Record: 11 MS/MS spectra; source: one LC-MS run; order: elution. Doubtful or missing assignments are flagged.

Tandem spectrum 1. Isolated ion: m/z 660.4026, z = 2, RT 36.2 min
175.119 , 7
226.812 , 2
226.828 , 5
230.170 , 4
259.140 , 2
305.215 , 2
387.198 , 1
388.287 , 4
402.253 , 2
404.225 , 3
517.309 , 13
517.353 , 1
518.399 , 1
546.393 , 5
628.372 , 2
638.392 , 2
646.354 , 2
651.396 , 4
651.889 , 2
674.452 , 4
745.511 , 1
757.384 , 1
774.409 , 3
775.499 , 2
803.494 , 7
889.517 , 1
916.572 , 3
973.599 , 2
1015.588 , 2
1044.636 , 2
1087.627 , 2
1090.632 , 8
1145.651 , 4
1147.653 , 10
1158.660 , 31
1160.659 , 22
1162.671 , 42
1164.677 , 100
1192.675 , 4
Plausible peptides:
- K[+304.2071]LQELGATR (fairly confident)
- [+304.2071]-KLQELGATR (doubtful)
Interpreted peaks, taking the likeliest candidate: 175.12 y1, 259.14 y2-NH3, 305.22 tag ion, 387.20 y4-NH3, 402.25 b4^2, 404.23 y4, 517.31 y5, 518.40 a2, 546.39 b2, 646.35 y6, 651.40 precursor-H2O^2, 651.89 precursor-NH3^2, 674.45 b3, 757.38 y7-NH3, 774.41 y7, 775.50 a4, 803.49 b4, 916.57 b5, 973.60 b6, 1044.64 b7

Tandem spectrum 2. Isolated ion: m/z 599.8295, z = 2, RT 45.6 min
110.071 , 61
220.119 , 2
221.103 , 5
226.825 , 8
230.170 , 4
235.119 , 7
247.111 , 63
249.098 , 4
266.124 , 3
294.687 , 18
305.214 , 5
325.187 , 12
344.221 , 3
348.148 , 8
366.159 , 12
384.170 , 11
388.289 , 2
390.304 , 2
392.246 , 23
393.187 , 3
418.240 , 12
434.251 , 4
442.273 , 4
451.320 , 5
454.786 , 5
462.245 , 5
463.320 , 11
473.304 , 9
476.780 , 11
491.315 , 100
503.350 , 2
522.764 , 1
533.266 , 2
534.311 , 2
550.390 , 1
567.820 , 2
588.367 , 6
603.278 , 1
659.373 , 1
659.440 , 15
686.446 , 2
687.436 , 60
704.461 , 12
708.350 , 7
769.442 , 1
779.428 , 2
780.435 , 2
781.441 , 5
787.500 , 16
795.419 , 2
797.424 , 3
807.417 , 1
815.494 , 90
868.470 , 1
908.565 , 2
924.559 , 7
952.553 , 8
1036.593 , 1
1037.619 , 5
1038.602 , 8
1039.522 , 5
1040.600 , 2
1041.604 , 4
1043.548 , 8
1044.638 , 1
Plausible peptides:
- [+304.2071]-SVPVQHPM (fairly confident)
Interpreted peaks: 110.07 H immonium, 235.12 int. HP, 247.11 y2, 266.12 int. QH, 305.21 tag ion, 325.19 int. PVQ, 366.16 y3-H2O, 384.17 y3, 392.25 b1, 462.25 int. PVQH, 463.32 a2, 473.30 b2-H2O, 476.78 b6^2, 491.32 b2, 588.37 b3, 659.44 a4, 687.44 b4, 708.35 y6, 787.50 a5, 807.42 y7, 815.49 b5, 924.56 a6, 952.55 b6

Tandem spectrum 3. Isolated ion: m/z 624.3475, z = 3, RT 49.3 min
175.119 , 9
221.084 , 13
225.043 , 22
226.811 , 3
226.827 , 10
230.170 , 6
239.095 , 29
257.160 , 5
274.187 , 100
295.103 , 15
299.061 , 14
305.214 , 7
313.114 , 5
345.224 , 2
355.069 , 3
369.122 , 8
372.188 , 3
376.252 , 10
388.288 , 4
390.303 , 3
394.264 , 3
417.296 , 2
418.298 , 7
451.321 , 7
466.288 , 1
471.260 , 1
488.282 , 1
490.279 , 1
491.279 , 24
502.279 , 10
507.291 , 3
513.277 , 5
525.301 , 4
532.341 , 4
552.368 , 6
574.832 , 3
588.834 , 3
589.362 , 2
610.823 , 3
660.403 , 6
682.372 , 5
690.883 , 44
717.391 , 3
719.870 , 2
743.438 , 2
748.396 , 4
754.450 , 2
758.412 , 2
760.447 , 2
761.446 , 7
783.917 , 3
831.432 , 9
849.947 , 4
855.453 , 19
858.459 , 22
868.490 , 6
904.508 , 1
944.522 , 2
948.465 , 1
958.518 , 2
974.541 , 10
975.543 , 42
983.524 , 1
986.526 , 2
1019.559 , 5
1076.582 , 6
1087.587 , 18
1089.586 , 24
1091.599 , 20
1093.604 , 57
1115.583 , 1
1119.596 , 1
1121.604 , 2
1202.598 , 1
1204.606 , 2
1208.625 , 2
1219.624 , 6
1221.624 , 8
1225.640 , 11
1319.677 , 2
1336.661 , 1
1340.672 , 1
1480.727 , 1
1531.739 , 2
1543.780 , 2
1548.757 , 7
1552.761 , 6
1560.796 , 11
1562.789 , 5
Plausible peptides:
- [+304.2071]-AN[+0.9840]QRLDNMATK[+304.2071] (confident)
Interpreted peaks: 305.21 tag ion, 376.25 b1, 451.32 y1, 491.28 b2, 502.28 b6^2, 552.37 y2, 682.37 y9-NH3^2, 690.88 y9^2, 748.40 y10^2, 754.45 y4, 758.41 b4-NH3, 868.49 y5, 983.52 y6, 986.53 b6-NH3, 1319.68 b9

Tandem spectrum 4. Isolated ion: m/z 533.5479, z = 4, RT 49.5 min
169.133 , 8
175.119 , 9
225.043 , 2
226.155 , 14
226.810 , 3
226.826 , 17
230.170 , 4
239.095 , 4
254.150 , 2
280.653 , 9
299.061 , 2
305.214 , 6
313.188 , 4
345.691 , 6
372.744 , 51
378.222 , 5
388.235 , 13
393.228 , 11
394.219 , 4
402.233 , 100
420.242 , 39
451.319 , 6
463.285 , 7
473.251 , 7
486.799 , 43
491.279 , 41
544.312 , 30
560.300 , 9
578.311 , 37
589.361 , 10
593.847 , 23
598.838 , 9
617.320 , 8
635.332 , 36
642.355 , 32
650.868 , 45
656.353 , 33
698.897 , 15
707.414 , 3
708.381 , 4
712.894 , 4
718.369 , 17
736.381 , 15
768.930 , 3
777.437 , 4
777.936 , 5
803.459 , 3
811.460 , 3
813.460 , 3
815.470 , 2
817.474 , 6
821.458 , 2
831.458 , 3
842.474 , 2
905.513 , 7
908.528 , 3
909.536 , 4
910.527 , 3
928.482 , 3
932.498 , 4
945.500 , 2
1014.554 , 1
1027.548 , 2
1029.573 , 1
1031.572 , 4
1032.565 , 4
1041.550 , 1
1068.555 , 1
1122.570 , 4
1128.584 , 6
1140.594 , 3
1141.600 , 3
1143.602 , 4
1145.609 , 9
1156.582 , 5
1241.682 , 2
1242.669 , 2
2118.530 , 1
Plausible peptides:
- [+304.2071]-DASGT[-18.0106]INVDIDHK[+304.2071]R (leaning)
Interpreted peaks: 175.12 y1, 254.15 int. GT[-18.0106]I, 305.21 tag ion, 372.74 y3^2, 420.24 b1, 463.29 a2, 486.80 y5^2, 491.28 b2, 544.31 y6^2, 560.30 b3-H2O, 578.31 b3, 593.85 y7^2, 617.32 b4-H2O, 635.33 b4, 642.36 y8-NH3^2, 650.87 y8^2, 698.90 y9-NH3^2, 707.41 y9^2, 718.37 b5, 768.93 y11-NH3^2, 777.44 y11^2, 777.94 y11^2 iso1, 803.46 a6, 831.46 b6, 842.47 y4-NH3, 945.50 b7, 1027.55 b8-NH3

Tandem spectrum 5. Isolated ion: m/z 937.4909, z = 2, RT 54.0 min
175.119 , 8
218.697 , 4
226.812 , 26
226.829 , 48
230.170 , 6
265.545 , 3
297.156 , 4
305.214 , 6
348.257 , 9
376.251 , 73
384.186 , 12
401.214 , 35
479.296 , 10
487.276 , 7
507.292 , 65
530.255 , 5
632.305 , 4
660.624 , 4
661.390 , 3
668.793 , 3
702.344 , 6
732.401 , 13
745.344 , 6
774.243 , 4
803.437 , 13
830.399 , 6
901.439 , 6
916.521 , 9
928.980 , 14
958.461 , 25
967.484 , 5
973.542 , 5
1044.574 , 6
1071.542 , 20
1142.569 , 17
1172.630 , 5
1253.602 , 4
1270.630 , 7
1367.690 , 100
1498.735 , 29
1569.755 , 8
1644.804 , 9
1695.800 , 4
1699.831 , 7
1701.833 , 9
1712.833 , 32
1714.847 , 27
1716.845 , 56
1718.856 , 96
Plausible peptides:
- [+304.2071]-AMPQALGAQATEPER (confident)
Interpreted peaks: 175.12 y1, 297.16 int. PQA, 305.21 tag ion, 348.26 a1, 376.25 b1, 384.19 y3-NH3, 401.21 y3, 479.30 a2, 507.29 b2, 530.26 y4, 702.34 y6, 732.40 b4, 803.44 b5, 830.40 y7, 901.44 y8, 916.52 b6, 928.98 precursor-NH3^2, 958.46 y9, 973.54 b7, 1044.57 b8, 1071.54 y10, 1142.57 y11, 1172.63 b9, 1253.60 y12-NH3, 1270.63 y12, 1367.69 y13, 1498.74 y14, 1699.83 b14

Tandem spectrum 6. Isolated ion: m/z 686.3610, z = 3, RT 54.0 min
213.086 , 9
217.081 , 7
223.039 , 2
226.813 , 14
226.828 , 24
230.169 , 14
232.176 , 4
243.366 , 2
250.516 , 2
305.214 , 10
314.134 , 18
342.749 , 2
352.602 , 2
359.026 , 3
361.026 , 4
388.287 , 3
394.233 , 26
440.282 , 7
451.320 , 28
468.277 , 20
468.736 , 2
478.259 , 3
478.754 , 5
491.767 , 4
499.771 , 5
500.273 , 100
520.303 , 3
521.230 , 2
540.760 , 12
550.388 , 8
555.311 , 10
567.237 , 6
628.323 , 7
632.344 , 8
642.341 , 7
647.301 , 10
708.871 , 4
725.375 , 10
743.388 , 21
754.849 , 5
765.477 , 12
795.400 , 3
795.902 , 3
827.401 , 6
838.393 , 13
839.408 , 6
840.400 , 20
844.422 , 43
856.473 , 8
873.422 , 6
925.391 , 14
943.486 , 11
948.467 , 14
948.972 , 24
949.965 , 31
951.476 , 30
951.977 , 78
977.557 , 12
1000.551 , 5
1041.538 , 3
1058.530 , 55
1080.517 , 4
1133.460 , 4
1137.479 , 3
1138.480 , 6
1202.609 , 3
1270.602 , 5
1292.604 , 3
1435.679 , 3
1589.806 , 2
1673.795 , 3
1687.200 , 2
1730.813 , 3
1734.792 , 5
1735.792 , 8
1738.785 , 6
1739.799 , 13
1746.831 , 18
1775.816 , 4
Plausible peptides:
- [+304.2071]-YSSTISDPDTNVK[+304.2071] with a sodium ion in place of a proton (+21.982 Da); the site is not settled (fairly confident)
Interpreted peaks: 305.21 tag ion, 440.28 a1, 451.32 y1, 468.28 b1, 550.39 y2, 555.31 b2, 642.34 b3, 725.38 b4-H2O, 743.39 b4, 765.48 y4, 795.40 y12^2, 795.90 y12^2 iso1, 856.47 b5, 977.56 y6, 1080.52 b7, 1292.60 b9, 1589.81 y12

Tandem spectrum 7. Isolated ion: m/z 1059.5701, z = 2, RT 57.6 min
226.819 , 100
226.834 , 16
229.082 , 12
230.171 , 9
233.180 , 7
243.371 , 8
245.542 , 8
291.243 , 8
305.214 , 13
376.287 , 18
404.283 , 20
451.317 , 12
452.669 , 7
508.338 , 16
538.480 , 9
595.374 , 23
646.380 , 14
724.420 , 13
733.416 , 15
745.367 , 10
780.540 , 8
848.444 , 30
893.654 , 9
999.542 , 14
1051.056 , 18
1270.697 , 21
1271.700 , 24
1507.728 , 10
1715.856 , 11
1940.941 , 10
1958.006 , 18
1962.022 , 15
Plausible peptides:
- [+304.2071]-VNQSN[+0.9840]GTIQFESGK[+304.2071] (fairly confident)
Interpreted peaks: 305.21 tag ion, 376.29 a1, 404.28 b1, 451.32 y1, 508.34 y2, 595.37 y3, 646.38 b3, 724.42 y4, 733.42 b4, 848.44 b5, 999.54 y6, 1051.06 precursor-NH3^2, 1270.70 y9, 1271.70 y9 iso1

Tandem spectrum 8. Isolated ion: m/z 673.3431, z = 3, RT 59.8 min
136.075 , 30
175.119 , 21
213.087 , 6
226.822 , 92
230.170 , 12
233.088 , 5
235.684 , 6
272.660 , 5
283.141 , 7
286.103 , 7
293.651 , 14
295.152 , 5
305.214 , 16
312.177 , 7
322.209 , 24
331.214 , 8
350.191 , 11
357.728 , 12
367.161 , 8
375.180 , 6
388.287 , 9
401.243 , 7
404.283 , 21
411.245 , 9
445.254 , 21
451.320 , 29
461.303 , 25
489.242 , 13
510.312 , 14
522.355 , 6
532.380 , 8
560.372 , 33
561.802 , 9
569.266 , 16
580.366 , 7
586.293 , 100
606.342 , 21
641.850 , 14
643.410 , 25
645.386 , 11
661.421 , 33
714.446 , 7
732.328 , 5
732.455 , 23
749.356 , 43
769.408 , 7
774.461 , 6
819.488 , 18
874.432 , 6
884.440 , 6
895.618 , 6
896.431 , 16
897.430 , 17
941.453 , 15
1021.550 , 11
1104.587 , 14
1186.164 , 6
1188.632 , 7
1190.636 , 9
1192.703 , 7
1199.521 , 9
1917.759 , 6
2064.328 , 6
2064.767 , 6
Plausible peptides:
- [+304.2071]-VGVTASSDTFYPGQER (confident)
Interpreted peaks: 136.08 Y immonium, 175.12 y1, 283.14 int. PGQ, 293.65 y5^2, 305.21 tag ion, 375.18 y6^2, 404.28 b1, 461.30 b2, 489.24 y4, 532.38 a3, 560.37 b3, 569.27 y5-NH3, 586.29 y5, 643.41 b4-H2O, 661.42 b4, 714.45 b5-H2O, 732.33 y6-NH3, 732.46 b5, 749.36 y6, 819.49 b6, 896.43 y7, 897.43 y7 iso1, 1021.55 b8, 1104.59 b9-H2O, 1199.52 y10

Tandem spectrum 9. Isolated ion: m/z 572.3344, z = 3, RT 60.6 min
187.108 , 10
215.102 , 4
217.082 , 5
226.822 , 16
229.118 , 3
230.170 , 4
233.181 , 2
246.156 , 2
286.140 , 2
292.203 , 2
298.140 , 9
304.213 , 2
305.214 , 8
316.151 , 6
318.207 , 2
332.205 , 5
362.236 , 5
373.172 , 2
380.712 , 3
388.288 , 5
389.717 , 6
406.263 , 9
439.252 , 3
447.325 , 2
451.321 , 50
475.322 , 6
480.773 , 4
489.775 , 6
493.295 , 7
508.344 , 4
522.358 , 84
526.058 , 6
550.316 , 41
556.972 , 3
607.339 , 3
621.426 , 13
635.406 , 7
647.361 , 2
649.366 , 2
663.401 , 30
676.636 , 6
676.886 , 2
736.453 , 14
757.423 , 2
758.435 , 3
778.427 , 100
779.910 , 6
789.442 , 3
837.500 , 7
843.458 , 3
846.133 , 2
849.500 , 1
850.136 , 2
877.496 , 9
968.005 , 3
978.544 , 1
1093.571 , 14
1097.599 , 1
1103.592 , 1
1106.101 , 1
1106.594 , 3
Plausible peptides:
- [+304.2071]-TSGIDVTDVAK[+304.2071] as its M+1 isotope (confident)
Interpreted peaks: 187.11 int. DV-CO, 215.10 int. DV, 217.08 int. TD, 229.12 int. ID, 286.14 int. GID, 298.14 int. DVT-H2O, 305.21 tag ion, 316.15 int. DVT, 373.17 int. SGID, 406.26 b1, 451.32 y1, 493.30 b2, 522.36 y2, 550.32 b3, 621.43 y3, 635.41 a4, 663.40 b4, 736.45 y4, 778.43 b5, 837.50 y5, 849.50 a6, 877.50 b6, 978.54 b7, 1093.57 b8

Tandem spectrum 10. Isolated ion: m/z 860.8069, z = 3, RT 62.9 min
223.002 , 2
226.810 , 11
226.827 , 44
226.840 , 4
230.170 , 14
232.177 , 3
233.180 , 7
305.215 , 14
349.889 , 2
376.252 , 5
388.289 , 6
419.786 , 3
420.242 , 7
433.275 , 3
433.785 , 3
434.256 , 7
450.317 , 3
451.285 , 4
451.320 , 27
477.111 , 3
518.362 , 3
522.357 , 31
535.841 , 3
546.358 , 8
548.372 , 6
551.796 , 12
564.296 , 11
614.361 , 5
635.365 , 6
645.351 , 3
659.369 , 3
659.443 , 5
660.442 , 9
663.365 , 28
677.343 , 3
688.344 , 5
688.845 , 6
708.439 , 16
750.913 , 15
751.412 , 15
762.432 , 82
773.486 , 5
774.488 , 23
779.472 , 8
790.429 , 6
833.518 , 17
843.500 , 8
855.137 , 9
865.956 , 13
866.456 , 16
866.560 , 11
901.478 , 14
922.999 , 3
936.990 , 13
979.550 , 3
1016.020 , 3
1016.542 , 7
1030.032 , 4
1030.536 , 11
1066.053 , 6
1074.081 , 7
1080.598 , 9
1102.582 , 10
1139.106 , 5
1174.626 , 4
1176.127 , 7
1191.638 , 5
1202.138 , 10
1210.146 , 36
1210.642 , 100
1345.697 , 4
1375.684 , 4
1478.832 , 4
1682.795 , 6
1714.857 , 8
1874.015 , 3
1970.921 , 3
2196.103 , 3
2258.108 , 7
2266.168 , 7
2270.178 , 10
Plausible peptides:
- [+304.2071]-EK[+304.2071]PLETGDTEAAWAK[+304.2071] plus a sodium ion in place of a proton (+21.982 Da), site not determined (fairly confident)
Interpreted peaks: 305.22 tag ion, 433.79 b2^2, 434.26 b1, 451.32 y1, 522.36 y2, 688.34 y10^2, 688.85 y10^2 iso1, 708.44 y3, 750.91 b8^2, 751.41 b8^2 iso1, 779.47 y4, 855.14 precursor-NH3^3, 865.96 b10^2, 866.46 b10^2 iso1, 866.56 b2, 901.48 b11^2, 936.99 b12^2, 979.55 y6, 1030.03 b13^2, 1074.08 y14^2, 1080.60 y7, 1375.68 y10, 1714.86 y13

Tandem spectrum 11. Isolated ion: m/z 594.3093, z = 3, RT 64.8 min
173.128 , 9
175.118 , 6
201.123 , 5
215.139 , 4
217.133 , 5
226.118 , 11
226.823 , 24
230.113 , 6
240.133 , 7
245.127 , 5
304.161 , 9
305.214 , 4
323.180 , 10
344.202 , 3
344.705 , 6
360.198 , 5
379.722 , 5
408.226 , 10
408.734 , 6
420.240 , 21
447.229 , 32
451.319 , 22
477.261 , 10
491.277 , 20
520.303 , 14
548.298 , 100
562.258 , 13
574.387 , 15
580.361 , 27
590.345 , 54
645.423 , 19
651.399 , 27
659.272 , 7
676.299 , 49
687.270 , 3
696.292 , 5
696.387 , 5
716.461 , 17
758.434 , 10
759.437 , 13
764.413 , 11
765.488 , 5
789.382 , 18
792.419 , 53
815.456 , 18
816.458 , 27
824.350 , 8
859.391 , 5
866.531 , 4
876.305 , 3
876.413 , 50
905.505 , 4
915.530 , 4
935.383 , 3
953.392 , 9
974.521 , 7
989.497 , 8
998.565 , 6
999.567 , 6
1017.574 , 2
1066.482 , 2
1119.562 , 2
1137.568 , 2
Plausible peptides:
- [+304.2071]-N[+0.9840]GAPFISINDSGGAR (confident)
Interpreted peaks: 173.13 int. IS-CO, 175.12 y1, 201.12 int. IS, 217.13 int. PF-CO, 226.12 int. GAP, 245.13 int. PF, 305.21 tag ion, 360.20 y4, 420.24 b1, 447.23 y5, 477.26 b2, 520.30 a3, 548.30 b3, 562.26 y6, 659.27 y7-NH3, 676.30 y7, 789.38 y8, 792.42 b5, 859.39 y9-NH3, 876.41 y9, 905.51 b6, 974.52 b7-H2O, 989.50 y10

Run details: Enzyme used for proteolysis: trypsin. Tandem mass spectra were obtained on Orbitrap Fusion Lumos.